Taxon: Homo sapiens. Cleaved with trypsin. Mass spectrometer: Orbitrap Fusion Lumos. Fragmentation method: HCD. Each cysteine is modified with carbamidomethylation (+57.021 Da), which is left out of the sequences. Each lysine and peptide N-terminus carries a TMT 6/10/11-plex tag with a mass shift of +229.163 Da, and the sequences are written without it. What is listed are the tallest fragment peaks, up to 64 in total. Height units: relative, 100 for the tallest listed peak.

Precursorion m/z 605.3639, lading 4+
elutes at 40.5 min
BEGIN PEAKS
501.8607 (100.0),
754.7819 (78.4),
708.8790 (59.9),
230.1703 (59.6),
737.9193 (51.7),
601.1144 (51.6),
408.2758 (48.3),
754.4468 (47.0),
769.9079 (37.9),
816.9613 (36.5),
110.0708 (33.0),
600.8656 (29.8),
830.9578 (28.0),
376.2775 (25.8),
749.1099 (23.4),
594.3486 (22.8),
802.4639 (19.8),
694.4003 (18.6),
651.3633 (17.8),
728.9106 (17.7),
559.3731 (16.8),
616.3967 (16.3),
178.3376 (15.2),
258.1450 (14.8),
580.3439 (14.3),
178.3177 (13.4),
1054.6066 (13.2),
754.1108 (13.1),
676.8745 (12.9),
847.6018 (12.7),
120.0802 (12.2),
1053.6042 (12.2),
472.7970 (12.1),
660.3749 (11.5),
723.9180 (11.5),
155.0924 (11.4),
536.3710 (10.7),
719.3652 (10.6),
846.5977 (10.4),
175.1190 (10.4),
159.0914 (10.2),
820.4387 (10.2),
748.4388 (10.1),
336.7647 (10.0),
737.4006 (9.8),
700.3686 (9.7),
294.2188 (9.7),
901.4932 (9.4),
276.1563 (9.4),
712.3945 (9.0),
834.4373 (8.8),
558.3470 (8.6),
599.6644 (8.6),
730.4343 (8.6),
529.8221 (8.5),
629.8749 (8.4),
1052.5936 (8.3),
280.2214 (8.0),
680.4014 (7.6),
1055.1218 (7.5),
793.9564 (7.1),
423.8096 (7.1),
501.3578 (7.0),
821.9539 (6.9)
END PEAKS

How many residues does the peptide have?
13 amino acid residues.

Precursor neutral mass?
The value is 2417.426 Da, the product of (m/z − 1.00728) and 4.

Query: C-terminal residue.
Lysine, symbol K.

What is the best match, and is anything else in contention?
KIDENENN[+0.9840]GVLKK
Estimated confidence: 0.99

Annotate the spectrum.
intact tag 230.1703
b1^2+ 294.2188
y1 376.2775
b3^2+ 408.2758
y3^2+ 423.8096
b4^2+ 472.7970
y5^2+ 501.8607
b5^2+ 529.8221
y6^2+ 559.3731
b6^2+ 594.3486
precursor-H2O^4+ 600.8656
precursor-NH3^4+ 601.1144
y7^2+ 616.3967
b7^2+ 651.3633
b8-NH3^2+ 700.3686
b8^2+ 708.8790
y10-NH3^2+ 793.9564
y10^2+ 802.4639

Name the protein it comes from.
DDB1- and CUL4-associated factor 8 (DCAF8, Q5TAQ9), residues 363 to 375.

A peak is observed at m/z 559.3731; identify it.
It is y6^2+ at m/z 559.3731: the last 6 residues (NGVLKK), charge 2+.

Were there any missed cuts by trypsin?
Count: 2. Location: after K1 and K12.

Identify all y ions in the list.
y1, y3, y5, y6, y7 and y10.